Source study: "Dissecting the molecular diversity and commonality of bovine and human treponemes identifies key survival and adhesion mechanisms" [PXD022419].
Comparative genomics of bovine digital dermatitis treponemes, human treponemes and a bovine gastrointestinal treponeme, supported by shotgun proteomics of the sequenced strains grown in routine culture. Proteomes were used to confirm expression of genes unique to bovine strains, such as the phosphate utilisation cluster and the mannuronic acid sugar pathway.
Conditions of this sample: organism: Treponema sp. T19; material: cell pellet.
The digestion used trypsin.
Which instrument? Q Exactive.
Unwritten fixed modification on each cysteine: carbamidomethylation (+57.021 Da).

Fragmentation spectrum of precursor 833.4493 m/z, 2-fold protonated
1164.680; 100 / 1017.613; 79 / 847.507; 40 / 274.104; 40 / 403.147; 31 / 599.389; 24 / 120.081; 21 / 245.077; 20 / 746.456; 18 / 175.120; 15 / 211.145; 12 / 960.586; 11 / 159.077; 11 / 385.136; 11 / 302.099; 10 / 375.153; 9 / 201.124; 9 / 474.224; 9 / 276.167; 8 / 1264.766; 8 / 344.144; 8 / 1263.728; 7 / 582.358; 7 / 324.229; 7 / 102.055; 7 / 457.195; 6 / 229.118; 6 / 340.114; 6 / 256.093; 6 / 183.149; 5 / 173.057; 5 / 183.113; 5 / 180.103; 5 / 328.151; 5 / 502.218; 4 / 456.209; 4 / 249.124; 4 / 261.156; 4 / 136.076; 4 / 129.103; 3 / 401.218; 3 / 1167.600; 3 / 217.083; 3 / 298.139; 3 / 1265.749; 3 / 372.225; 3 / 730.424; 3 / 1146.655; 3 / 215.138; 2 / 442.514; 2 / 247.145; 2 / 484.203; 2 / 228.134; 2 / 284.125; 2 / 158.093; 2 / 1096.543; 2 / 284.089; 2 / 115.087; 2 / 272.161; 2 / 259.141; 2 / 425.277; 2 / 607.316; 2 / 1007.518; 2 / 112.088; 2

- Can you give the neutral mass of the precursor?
  1664.884 Da; that is (m/z − 1.00728) times 2.

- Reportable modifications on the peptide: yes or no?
  No, none to report.

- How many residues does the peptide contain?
  15 residues in total.

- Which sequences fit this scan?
  TGDEVFGLTFPLITR - 99%

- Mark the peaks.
  102.055 immonium E | 112.088 immonium R-NH3 | 120.081 immonium F | 158.093 y1-NH3 | 159.077 b2 | 173.057 GD internal | 175.120 y1 | 183.149 PL-CO internal | 201.124 EV-CO internal | 211.145 PL internal | 215.138 LT internal | 217.083 DE-CO internal | 229.118 EV internal | 245.077 DE internal | 247.145 VF internal | 249.124 TF internal | 256.093 b3-H2O | 259.141 y2-NH3 | 272.161 GLT internal | 274.104 b3 | 276.167 y2 | 284.089 GDE-H2O internal | 302.099 GDE internal | 324.229 PLI internal | 344.144 DEV internal | 372.225 y3-NH3 | 375.153 a4 | 385.136 b4-H2O | 403.147 b4 | 425.277 PLIT internal | 474.224 a5 | 484.203 b5-H2O | 502.218 b5 | 582.358 y5-NH3 | 599.389 y5 | 746.456 y6 | 847.507 y7 | 960.586 y8 | 1017.613 y9 | 1164.680 y10